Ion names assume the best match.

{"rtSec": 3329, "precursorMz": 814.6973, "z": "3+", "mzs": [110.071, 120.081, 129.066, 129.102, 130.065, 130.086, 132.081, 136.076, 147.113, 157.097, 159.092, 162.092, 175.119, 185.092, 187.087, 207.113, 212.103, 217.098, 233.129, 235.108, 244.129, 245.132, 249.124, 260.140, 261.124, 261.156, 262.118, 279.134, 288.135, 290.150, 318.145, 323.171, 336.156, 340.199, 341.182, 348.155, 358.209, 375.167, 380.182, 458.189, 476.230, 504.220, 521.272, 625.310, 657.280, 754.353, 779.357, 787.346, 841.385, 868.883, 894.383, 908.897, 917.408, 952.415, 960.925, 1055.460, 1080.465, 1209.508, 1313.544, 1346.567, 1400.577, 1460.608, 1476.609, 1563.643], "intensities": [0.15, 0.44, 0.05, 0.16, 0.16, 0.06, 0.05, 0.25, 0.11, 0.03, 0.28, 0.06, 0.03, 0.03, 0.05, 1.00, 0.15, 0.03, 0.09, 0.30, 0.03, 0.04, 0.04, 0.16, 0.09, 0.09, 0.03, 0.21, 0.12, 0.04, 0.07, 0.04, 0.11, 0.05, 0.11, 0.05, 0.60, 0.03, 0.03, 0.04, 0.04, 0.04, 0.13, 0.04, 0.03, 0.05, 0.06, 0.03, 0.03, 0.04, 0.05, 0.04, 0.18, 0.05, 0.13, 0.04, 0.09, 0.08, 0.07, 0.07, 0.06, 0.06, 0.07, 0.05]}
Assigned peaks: 147.113 [y1] | 261.156 [y2] | 358.209 [y3] | 521.272 [y4] | 779.357 [y6] | 894.383 [y7] | 1080.465 [y8] | 1209.508 [y9] | 1346.567 [y10] | 1460.608 [y11] | 787.346 [y12²⁺] | 868.883 [y13²⁺] | 917.408 [y14²⁺] | 960.925 [y15²⁺] | 235.108 [b2] | 336.156 [b3] | 129.102 [y1-H2O] | 130.086 [y1-NH3] | 244.129 [y2-NH3] | 340.199 [y3-H2O] | 341.182 [y3-NH3] | 908.897 [y14-NH3²⁺] | 217.098 [b2-H2O] | 318.145 [b3-H2O] | 504.220 [b4-H2O] | 207.113 [a2] | 157.097 [internal SP-CO] | 185.092 [internal SP] | 212.103 [internal PN] | 233.129 [internal PY-CO] | 249.124 [internal FT] | 260.140 [internal TW-CO] | 261.124 [internal PY] | 288.135 [internal TW] | 348.155 [internal SPY] | 375.167 [internal TWS] | 625.310 [internal PYLNH] | 754.353 [internal PYLNHE] | 110.071 [imm. H] | 120.081 [imm. F] | 136.076 [imm. Y] | 159.092 [imm. W]
Peptide matches: {"SFTWSPYLNHEWDEEYPNK": "99%"}
Modified residues: none | Monoisotopic mass: 2441.0600 Da | Error: +4.1 ppm | Backbone bonds with an ion: 16 of 18 | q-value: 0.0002

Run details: Digestion enzyme: trypsin. Fragmented by HCD.